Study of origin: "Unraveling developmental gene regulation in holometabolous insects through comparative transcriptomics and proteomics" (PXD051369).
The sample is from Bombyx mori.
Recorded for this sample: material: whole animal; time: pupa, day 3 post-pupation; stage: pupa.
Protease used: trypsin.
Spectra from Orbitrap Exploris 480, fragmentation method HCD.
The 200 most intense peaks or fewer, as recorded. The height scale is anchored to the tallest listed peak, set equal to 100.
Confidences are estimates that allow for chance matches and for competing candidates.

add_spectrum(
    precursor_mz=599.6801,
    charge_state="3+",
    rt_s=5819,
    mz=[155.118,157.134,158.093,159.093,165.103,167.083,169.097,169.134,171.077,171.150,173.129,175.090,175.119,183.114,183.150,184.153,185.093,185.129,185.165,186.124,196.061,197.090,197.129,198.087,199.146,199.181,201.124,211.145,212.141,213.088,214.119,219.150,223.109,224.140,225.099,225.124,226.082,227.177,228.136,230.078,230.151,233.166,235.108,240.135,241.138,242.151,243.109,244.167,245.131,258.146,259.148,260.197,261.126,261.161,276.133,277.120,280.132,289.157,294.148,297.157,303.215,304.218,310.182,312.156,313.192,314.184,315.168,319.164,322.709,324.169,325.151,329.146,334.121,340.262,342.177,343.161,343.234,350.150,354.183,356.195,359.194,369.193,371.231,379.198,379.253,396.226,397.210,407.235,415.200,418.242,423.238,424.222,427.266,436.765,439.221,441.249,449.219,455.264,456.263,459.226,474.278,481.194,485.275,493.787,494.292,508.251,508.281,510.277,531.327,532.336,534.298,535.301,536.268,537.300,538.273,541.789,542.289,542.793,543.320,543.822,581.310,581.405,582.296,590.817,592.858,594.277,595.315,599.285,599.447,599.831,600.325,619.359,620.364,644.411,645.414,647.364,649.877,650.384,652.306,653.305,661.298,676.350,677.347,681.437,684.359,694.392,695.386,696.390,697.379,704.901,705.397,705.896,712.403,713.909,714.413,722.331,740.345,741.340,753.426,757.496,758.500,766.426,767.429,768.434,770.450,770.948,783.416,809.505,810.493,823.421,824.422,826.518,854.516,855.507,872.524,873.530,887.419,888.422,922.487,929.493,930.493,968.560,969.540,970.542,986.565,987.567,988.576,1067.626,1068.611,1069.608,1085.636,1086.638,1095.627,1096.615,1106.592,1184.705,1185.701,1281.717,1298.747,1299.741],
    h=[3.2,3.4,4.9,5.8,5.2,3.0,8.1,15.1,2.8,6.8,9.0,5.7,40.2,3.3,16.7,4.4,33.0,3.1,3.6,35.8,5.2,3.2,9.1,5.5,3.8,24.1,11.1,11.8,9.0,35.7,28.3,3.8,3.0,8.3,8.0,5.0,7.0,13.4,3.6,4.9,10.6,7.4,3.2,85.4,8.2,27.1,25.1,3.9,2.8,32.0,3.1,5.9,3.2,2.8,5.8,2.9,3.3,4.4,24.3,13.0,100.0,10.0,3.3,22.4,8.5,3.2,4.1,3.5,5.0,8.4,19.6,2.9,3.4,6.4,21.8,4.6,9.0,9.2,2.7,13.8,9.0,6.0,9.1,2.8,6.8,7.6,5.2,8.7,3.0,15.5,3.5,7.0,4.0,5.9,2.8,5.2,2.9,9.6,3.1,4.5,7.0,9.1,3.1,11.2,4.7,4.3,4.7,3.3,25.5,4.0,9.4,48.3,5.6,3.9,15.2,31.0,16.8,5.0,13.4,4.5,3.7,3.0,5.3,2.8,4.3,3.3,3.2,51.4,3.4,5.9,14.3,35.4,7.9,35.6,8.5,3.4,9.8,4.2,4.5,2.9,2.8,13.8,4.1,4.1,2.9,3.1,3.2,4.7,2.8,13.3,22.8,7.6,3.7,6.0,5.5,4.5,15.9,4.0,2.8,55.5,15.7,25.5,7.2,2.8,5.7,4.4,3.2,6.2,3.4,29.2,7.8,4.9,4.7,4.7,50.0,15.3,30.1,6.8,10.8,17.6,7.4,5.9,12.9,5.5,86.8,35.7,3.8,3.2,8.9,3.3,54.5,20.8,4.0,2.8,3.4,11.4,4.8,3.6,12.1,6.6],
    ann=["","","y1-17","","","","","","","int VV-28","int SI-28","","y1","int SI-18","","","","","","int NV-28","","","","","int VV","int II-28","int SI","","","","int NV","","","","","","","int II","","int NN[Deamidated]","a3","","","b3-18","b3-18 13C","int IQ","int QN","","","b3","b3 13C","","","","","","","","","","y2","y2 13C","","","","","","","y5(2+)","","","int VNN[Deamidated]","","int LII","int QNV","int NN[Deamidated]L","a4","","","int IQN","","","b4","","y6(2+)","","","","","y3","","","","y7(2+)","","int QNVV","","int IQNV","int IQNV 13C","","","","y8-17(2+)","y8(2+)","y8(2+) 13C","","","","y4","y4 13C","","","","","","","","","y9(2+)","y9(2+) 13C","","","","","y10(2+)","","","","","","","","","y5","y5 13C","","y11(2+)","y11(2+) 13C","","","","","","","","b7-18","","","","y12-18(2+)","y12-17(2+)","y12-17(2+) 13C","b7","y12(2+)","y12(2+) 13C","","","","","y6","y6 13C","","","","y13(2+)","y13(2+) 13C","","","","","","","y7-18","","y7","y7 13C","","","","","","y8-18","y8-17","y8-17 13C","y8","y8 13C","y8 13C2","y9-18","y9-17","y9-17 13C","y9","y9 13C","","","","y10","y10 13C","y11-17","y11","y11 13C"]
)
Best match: GSIIQNVVNN[Deamidated]LIIDKR
ID confidence: 99%
Next best: nothing close
Mods: deamidation on N10 | Calculated mass: 1796.0156 Da | Bond coverage: 13 of 15 | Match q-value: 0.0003 | Observed mass: 1796.018 Da | Residues the ladder does not order: G1-I3